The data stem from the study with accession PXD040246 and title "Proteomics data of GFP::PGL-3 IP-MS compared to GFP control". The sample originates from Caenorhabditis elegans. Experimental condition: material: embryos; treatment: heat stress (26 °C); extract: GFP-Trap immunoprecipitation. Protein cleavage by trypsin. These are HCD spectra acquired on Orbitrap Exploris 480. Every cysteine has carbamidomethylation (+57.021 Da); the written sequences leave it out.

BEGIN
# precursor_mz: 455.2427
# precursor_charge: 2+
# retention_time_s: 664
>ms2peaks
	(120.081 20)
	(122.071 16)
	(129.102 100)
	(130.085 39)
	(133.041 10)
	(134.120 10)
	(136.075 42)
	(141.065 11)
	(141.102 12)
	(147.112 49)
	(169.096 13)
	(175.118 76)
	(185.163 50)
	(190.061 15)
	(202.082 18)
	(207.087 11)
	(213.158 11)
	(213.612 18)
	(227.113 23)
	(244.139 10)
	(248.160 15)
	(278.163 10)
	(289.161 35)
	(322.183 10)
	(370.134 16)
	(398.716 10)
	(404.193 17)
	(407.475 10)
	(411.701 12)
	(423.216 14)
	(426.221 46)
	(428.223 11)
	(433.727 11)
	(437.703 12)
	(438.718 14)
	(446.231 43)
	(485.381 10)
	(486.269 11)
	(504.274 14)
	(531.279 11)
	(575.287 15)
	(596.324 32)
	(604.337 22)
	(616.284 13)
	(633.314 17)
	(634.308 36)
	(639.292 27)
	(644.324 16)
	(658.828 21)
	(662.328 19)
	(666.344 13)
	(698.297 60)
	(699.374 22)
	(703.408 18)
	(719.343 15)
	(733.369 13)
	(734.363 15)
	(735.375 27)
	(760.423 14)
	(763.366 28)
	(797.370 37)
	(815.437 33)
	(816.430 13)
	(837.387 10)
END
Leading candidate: SRPSFSTK
How sure: 98%
PTMs: none; Elemental formula: C39H64N12O13; Calculated mass: 908.4716 Da; Mass error: -0.8 ppm; Explained intensity: 30%; Bond coverage: 5 of 7; Source protein: Zinc finger protein mex-6 (mex-6, Q09436); Protein positions: 447-454; Protein's organism: Caenorhabditis elegans; Precursor neutral mass: 908.471 Da; Residues whose order the peaks leave open: S1-R2, P3-S4
Peak assignments: {"y1 +K": 147.112, "y2 +T": 248.160, "y6": 666.344, "b2 +SR": 244.139, "b4 +PS": 428.223, "b5 +F": 575.287, "b6 +S": 662.328, "b7 +T": 763.366, "y1-H2O": 129.102, "y1-NH3": 130.085, "b2-NH3": 227.113, "b6-H2O": 644.324, "a7": 735.375, "parent-H2O++": 446.231, "imm F": 120.081}